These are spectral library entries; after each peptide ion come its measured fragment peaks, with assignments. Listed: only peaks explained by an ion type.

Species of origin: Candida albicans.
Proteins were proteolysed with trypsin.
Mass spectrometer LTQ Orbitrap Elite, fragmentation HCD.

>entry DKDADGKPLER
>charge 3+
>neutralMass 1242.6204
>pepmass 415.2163
102.056; 7 "immonium E"
112.088; 3 "immonium R-NH3"
158.093; 8 "y1-NH3"
159.078; 14 "DA-CO internal"
175.120; 49 "y1"
186.125; 19 "GK internal"
187.073; 8 "DA internal"
226.120; 16 "b2-H2O"
227.103; 5 "b2-NH3"
244.130; 6 "b2"
257.654; 28 "y4²⁺"
287.136; 5 "y2-NH3"
304.164; 10 "y2"
341.147; 6 "b3-H2O"
350.213; 4 "y6²⁺"
359.158; 5 "b3"
400.222; 4 "y3-NH3"
417.249; 89 "y3"
430.194; 7 "b4"
497.275; 7 "y4-NH3"
500.761; 10 "y9²⁺"
514.302; 100 "y4"
545.219; 4 "b5"
699.428; 6 "y6"
809.378; 5 "b8-H2O"
814.437; 5 "y7"
Assignment confidence: 98%

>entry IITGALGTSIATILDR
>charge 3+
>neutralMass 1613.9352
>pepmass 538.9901
143.119; 8 "LG-CO internal"
157.134; 12 "AL-CO internal"
158.094; 11 "y1-NH3"
159.077; 28 "TG internal"
171.114; 11 "LG internal"
173.093; 9 "AT internal"
173.130; 73 "SI-CO internal"
175.120; 80 "y1"
185.129; 8 "AL internal"
187.145; 30 "IT-CO internal"
197.129; 9 "IT-H2O internal"
199.182; 100 "a2"
201.125; 37 "SI internal"
215.140; 22 "IT internal"
227.177; 39 "b2"
229.119; 10 "LD internal"
230.115; 43 "TGA internal"
242.151; 7 "GAL internal"
273.121; 9 "y2-NH3"
290.147; 13 "y2"
343.200; 18 "ITGA internal"
386.205; 9 "y3-NH3"
403.233; 44 "y3"
456.288; 18 "b5"
516.319; 34 "y4"
569.369; 8 "b6"
617.364; 54 "y5"
670.398; 10 "y6-H2O"
688.403; 81 "y6"
801.489; 14 "y7"
888.526; 13 "y8"
1028.578; 10 "y10-H2O"
1046.591; 14 "y10"
Assignment confidence: 99%

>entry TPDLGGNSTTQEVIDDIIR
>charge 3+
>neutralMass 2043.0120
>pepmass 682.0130
101.072; 28 "immonium Q"
102.056; 25 "immonium E"
171.114; 19 "a2"
175.120; 60 "y1"
288.205; 14 "y2"
314.136; 20 "b3"
401.290; 33 "y3"
516.318; 49 "y4"
631.346; 75 "y5"
655.305; 16 "b7"
744.431; 100 "y6"
825.378; 15 "b9-H2O"
843.505; 60 "y7"
972.542; 43 "y8"
1083.571; 16 "y9-NH3"
Assignment confidence: 99%

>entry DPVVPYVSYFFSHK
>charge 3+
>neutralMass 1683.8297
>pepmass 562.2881
110.072; 36 "immonium H"
120.082; 66 "immonium F"
129.103; 15 "y1-H2O"
130.087; 8 "y1-NH3"
136.076; 100 "immonium Y"
147.114; 13 "y1"
169.134; 17 "PV-CO internal"
185.093; 38 "a2"
197.105; 5 "SH-CO internal"
197.130; 22 "PV internal"
213.088; 36 "b2"
223.109; 18 "SY-CO internal"
225.100; 18 "SH internal"
233.130; 58 "PY-CO internal"
251.104; 7 "SY internal"
261.125; 53 "PY internal"
266.163; 15 "y2-H2O"
284.174; 27 "y2"
294.147; 11 "b3-H2O"
296.198; 9 "PVV internal"
312.157; 63 "b3"
353.193; 5 "y3-H2O"
360.194; 17 "VPY internal"
371.206; 24 "y3"
372.171; 10 "FSH internal"
383.231; 6 "a4"
411.226; 27 "b4"
447.225; 7 "PYVS internal"
508.281; 8 "b5"
518.275; 23 "y4"
637.817; 11 "y10²⁺"
665.345; 29 "y5"
671.344; 8 "b6"
828.407; 13 "y6"
915.442; 38 "y7"
1014.510; 22 "y8"
1177.572; 11 "y9"
Assignment confidence: 99%

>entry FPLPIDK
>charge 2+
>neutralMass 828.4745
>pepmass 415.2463
120.082; 100 "immonium F"
129.103; 23 "y1-H2O"
130.087; 16 "y1-NH3"
147.114; 23 "y1"
217.135; 10 "a2"
245.130; 8 "b2"
262.141; 21 "y2"
326.173; 13 "PID internal"
341.712; 8 "y6²⁺"
472.279; 51 "y4"
585.366; 10 "y5"
682.418; 7 "y6"
Assignment confidence: 99%

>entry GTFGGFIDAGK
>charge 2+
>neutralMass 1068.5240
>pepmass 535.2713
120.082; 100 "immonium F"
129.103; 38 "y1-H2O"
130.087; 8 "y1-NH3"
131.082; 6 "a2"
147.114; 17 "y1"
159.077; 6 "b2"
204.135; 13 "y2"
262.119; 4 "FGG internal"
275.171; 8 "y3"
390.202; 8 "y4"
503.287; 6 "y5"
707.377; 6 "y7"
764.398; 15 "y8"
Assignment confidence: 99%